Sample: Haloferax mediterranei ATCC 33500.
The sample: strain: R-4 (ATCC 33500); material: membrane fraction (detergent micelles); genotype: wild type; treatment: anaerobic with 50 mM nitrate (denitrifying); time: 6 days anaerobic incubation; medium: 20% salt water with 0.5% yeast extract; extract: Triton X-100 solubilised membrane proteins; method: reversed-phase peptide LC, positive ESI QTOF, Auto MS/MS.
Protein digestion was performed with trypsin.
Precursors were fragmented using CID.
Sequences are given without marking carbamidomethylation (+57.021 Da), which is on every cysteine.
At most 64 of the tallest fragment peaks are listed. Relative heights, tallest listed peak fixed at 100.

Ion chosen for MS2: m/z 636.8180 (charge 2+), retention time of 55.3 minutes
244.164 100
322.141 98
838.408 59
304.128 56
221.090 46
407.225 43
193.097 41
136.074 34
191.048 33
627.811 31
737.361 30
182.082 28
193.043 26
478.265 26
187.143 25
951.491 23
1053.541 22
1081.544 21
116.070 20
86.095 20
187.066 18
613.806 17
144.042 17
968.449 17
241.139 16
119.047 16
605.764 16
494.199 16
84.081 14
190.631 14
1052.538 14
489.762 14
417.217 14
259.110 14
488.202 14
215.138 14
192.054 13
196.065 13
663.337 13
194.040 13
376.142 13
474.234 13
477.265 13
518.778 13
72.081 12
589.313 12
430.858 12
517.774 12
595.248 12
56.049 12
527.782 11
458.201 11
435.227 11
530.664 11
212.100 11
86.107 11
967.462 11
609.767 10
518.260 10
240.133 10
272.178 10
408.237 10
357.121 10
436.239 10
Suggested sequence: GYTLTCVAYPK
Est. probability: 99%
Modifications: only the fixed ones | Elemental formula: C58H89N13O17S | Calculated mass: 1271.6220 Da | Mass error: -0.4 ppm | Intensity explained: 55% | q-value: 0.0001 | Protein's organism: Haloferax mediterranei | Order not shown by the fragments: G1-Y2, C6-V7, P10-K11
Peak annotations: y2 244.164, b3 322.141, y7 838.408, b3-H2O 304.128, b2 221.090, y3 407.225, a2 193.097, immonium Y 136.074, prec-H2O 2+ 627.811, y6 737.361, y4 478.265, internal TL-CO 187.143, y8 951.491, immonium L/I 86.095, immonium K-NH3 84.081, y9 1052.538, b4-H2O 417.217, internal TL 215.138, internal LTCV 474.234, immonium V 72.081, y9-H2O 2+ 517.774, b4 435.227, b5-H2O 518.260